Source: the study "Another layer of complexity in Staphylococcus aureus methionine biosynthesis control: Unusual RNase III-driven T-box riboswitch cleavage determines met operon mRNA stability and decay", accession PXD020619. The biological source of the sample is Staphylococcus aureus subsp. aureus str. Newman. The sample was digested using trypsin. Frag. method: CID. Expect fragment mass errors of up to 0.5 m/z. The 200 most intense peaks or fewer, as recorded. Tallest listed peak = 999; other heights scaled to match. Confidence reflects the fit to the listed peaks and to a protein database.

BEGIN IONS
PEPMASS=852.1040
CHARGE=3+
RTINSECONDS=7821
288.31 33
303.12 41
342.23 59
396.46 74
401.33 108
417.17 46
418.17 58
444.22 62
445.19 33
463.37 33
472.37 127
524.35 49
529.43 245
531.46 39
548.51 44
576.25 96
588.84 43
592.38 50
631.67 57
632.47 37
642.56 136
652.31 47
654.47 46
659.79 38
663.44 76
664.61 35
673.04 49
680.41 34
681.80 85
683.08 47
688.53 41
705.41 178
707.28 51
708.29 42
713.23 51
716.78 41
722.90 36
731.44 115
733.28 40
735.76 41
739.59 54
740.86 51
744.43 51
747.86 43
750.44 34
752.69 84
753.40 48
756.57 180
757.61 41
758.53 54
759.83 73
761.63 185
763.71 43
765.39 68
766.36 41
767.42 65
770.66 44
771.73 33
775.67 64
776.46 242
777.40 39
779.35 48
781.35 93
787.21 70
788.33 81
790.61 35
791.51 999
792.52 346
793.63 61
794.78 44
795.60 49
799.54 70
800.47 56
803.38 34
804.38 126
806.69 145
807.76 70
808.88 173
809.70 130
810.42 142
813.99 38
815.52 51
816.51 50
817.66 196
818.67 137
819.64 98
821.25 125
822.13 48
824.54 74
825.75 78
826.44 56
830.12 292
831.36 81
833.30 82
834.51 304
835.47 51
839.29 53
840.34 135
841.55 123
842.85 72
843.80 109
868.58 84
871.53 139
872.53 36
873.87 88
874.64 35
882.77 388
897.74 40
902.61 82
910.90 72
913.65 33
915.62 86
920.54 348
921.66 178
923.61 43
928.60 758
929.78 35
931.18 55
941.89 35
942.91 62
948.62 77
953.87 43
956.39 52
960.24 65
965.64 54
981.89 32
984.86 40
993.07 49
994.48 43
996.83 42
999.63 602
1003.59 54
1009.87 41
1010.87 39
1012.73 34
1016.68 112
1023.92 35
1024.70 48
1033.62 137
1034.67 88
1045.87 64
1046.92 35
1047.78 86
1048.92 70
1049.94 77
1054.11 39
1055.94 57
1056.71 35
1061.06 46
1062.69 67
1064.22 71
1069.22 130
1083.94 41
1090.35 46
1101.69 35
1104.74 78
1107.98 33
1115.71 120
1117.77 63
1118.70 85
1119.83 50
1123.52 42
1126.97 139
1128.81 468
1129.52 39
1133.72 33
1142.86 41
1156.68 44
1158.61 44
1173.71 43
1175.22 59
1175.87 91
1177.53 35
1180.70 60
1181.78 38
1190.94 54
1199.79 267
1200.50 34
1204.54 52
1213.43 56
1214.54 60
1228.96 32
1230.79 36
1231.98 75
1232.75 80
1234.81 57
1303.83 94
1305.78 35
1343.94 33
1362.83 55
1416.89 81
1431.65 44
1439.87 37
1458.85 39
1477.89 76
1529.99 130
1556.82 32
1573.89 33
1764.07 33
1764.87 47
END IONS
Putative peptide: (+57.02)-AFKLPNLPYAYDALEPYIDQR - 60%; alternatively AFK(+57.02)LPNLPYAYDALEPYIDQR - 10%
Observed mass: 2553.290 Da
Fragment matches, taking the likeliest candidate: 791.51: y6, 882.77: b15 2+, 920.54: y7, 792.52: y6 isotope, 761.63: b13 2+, 921.66: y7 isotope, 808.88: y13 2+ or b14-H2O 2+, 1126.97: b19 2+, 1033.62: y8, 1069.22: b18 2+, 401.33: y3-NH3, 1034.67: y8 isotope, 752.69: b13-H2O 2+, 1104.74: y9, 418.17: y3, 531.46: y4, 1101.69: b9, 1764.07: b15